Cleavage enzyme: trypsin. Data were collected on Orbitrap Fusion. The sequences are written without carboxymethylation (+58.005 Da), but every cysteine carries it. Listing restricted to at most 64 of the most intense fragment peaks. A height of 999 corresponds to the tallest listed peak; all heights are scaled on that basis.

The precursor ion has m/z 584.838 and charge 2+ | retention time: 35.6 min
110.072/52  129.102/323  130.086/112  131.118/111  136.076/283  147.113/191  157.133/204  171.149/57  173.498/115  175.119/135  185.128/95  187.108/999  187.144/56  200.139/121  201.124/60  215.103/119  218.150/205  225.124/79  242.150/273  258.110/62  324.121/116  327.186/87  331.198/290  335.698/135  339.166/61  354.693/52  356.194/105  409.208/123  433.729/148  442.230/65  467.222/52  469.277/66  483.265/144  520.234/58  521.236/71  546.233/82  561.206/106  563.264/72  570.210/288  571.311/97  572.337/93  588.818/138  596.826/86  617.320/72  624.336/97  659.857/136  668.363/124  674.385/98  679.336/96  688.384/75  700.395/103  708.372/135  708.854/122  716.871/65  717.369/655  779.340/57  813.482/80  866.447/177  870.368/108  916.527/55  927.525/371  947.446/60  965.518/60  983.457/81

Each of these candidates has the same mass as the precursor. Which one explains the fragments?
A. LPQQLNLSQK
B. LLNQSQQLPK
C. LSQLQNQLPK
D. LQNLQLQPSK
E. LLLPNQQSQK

(D)
Count of matched b and y ions: 1 for A, 3 for B, 2 for C, 9 for D and 1 for E.

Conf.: 0.99
Peak assignments:
147.113: y1
331.198: y3
572.337: y5
700.395: y6
813.482: y7
927.525: y8
242.150: b2
356.194: b3
469.277: b4
129.102: y1-H2O
130.086: y1-NH3
442.230: y4-NH3
225.124: b2-NH3
339.166: b3-NH3